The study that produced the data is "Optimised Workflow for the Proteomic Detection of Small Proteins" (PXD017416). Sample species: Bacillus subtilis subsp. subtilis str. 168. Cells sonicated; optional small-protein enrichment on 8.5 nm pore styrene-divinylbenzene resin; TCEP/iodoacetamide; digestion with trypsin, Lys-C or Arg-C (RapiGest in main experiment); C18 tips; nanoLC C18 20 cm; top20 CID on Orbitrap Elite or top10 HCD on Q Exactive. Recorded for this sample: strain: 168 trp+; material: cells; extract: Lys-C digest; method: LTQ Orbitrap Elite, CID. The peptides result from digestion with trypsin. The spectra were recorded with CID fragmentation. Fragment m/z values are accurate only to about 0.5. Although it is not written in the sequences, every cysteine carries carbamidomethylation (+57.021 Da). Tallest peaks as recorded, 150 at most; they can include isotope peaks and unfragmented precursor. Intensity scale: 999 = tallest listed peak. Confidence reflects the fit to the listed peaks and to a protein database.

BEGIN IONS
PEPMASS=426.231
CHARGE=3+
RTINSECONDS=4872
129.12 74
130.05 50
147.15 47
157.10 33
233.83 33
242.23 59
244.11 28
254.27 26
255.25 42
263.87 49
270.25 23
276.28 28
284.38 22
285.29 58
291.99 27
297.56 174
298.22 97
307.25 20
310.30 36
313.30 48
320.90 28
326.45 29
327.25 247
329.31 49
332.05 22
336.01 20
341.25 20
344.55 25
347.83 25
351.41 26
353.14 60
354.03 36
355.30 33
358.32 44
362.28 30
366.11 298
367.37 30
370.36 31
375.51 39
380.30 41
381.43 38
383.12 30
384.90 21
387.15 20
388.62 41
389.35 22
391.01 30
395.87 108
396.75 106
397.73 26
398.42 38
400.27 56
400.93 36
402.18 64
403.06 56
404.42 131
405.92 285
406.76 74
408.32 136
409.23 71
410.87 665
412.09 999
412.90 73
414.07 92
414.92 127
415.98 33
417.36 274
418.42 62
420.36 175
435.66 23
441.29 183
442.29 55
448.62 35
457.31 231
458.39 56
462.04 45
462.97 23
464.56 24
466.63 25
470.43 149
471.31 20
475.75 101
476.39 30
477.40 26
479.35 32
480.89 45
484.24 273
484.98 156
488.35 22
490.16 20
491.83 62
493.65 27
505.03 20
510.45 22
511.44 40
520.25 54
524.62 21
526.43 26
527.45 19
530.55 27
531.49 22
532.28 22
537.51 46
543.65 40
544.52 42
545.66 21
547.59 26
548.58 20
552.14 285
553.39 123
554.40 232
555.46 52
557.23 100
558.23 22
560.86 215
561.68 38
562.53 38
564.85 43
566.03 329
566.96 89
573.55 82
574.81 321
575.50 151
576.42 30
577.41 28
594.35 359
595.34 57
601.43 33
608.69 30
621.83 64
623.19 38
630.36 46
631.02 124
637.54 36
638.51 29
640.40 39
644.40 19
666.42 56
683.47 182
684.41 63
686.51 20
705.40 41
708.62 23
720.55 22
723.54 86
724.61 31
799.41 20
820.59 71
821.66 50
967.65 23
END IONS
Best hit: [Carbamyl]-LRQIEHFYK, 0.85
Calculated mass: 1275.6724 Da | Matched intensity: 31% | Bonds covered: 8 of 8 | Protein match: Vegetative catalase (katA, P26901) | Protein's organism: Bacillus subtilis
Annotated peaks: 147.15 [y1] | 157.10 [b1] | 285.29 [a2] | 297.56 [y4++] | 310.30 [y2] | 313.30 [b2] | 410.87 [b6++] | 420.36 [parent-H2O+++] | 441.29 [b3] | 442.29 [b3 iso1] | 457.31 [y3] | 458.39 [y3 iso1] | 484.24 [b7++] | 554.40 [b4] | 555.46 [b4 iso1] | 560.86 [y8++] | 566.03 [b8++] | 594.35 [y4] | 595.34 [y4 iso1] | 683.47 [b5] | 684.41 [b5 iso1] | 723.54 [y5] | 724.61 [y5 iso1] | 820.59 [b6] | 967.65 [b7]